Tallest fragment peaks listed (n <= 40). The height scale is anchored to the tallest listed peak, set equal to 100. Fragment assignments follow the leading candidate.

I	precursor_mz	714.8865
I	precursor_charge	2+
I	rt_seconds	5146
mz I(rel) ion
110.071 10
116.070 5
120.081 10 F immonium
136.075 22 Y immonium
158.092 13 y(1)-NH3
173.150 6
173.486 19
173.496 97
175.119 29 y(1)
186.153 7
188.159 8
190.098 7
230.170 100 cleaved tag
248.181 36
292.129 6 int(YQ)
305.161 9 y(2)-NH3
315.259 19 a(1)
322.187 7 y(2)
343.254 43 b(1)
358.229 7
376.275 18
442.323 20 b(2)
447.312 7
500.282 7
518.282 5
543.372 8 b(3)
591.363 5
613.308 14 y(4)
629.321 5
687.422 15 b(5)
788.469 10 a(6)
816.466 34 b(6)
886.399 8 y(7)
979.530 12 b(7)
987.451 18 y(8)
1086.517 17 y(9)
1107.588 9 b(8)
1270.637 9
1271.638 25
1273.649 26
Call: (tmt)-LVTGSEYQFR
Confidence in the match: very high
Elemental formula: C62[13C]4H102N15[15N]O19; Theoretical neutral mass: 1427.7612 Da; Precursor mass error: -1.9 ppm; Bonds covered: 8 of 9; Order not shown by the fragments: G4-S5

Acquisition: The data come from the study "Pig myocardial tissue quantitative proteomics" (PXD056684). The sample originates from Sus scrofa domesticus. Recorded for this sample: strain: Large White; material: myocardial tissue. Digest: trypsin. Run on Orbitrap Fusion, fragmented with HCD.